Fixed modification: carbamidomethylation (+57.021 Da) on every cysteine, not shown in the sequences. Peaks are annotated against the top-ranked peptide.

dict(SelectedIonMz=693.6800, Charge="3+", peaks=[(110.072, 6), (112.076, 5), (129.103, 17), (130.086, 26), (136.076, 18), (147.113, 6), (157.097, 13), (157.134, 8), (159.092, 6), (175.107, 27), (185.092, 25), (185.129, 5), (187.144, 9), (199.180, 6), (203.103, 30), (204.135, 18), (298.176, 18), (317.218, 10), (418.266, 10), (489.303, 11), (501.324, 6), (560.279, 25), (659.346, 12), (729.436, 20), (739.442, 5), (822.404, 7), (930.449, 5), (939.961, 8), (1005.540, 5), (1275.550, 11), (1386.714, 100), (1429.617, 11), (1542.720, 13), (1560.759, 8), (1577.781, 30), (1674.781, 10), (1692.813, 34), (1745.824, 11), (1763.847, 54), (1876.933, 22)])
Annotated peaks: 110.072 (H immonium) | 129.103 (y1-H2O) | 130.086 (y1-NH3) | 147.113 (y1) | 157.134 (internal-LA-CO) | 159.092 (W immonium) | 175.107 (a2) | 185.092 (b2-H2O) | 185.129 (internal-LA) | 203.103 (b2) | 204.135 (y2) | 298.176 (b3-H2O) | 317.218 (y3) | 418.266 (y4) | 489.303 (y5) | 739.442 (y7) | 930.449 (y17-NH3++) | 1005.540 (y9) | 1560.759 (y14-NH3) | 1577.781 (y14) | 1692.813 (y15) | 1745.824 (y16-H2O) | 1763.847 (y16) | 1876.933 (y17)
Peptide: TTLADGNTWNHEHIATIGK
ID confidence: 99%
Modified residues: none; Molecular formula: C90H139N27O30; Theoretical neutral mass: 2078.0181 Da; Precursor error: +0.0 ppm; Backbone bonds with an ion: 11 of 18; Neutral mass: 2078.018 Da; Residues whose order the peaks leave open: G6-N10, H11-E12, H13-I14

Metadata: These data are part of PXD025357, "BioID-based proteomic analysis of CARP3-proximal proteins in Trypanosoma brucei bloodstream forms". Material from Trypanosoma brucei was analysed. Sample details: material: cells; time: bloodstream form. Digestion of the proteins employed trypsin. The instrument was Q Exactive. Charge deconvolution was applied to those fragments whose charge was readable.